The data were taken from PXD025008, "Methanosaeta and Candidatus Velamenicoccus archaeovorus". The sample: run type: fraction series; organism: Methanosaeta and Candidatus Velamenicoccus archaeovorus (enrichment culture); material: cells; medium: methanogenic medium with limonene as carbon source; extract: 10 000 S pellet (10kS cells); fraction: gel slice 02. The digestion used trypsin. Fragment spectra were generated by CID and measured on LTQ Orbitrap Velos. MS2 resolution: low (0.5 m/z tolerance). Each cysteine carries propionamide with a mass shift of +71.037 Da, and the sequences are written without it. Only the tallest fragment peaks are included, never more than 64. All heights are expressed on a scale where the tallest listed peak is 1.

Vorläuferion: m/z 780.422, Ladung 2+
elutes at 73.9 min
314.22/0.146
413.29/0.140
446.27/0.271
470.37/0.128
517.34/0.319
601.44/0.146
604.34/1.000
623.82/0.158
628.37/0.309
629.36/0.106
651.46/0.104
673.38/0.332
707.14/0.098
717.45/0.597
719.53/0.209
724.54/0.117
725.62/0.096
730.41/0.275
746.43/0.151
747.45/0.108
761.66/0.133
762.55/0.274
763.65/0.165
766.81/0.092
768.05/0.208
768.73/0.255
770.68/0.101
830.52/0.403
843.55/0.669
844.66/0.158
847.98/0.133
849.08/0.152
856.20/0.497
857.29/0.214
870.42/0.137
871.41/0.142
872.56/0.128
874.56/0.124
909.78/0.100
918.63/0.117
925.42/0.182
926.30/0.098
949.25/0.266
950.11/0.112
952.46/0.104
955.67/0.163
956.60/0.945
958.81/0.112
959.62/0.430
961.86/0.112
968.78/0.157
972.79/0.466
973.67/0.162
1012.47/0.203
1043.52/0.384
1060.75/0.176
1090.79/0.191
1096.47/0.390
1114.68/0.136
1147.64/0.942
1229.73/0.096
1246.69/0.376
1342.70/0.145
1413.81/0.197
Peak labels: y4 at 446.27 | y5 at 517.34 | y6 at 604.34 | y7 at 717.45 | y8 at 830.52 | y9 at 959.62 | y11 at 1147.64 | y12 at 1246.69 | y12^2 at 623.82 | y13^2 at 673.38 | b3 at 314.22 | b4 at 413.29 | b5 at 470.37 | b6 at 601.44 | b7 at 730.41 | b8 at 843.55 | b9 at 956.60 | b10 at 1043.52 | b11 at 1114.68 | b12 at 1229.73 | b13 at 1342.70 | b14 at 1413.81 | b8+i at 844.66
Sequence: DVVVGMEIISADLAK
Confidence: secure
Modifications: none | Elemental formula: C68H118N16O23S | Explained intensity: 54% | Residues the ladder does not order: D1-V2